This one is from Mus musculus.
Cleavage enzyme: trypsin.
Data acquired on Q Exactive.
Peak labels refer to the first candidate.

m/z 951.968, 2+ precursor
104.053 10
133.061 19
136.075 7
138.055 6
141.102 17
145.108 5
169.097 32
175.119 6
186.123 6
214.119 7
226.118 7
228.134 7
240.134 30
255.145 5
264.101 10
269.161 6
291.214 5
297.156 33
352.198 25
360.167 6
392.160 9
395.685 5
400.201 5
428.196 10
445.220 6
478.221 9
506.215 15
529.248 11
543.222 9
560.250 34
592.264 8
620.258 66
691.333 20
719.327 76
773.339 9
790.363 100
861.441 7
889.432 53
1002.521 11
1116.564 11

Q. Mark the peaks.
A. y1 = 133.061, y2 = 264.101, y4 = 392.160, y6 = 560.250, b3 = 506.215, b4 = 620.258, b5 = 719.327, b6 = 790.363, b7 = 889.432, b8 = 1002.521, b9 = 1116.564, y6-NH3 = 543.222, b6-NH3 = 773.339, a3 = 478.221, a4 = 592.264, a5 = 691.333, a7 = 861.441, int AP-CO = 141.102, int AP = 169.097, int NV-CO = 186.123, int NV = 214.119, int GAP = 226.118, int IN = 228.134, int APA = 240.134, int GAPA = 297.156, int PAAGM = 428.196, immonium M = 104.053, intact tag = 145.108

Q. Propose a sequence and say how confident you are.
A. [+144.1021]-SNC[+57.0215]NVAVINVGAPAAGMN, 99%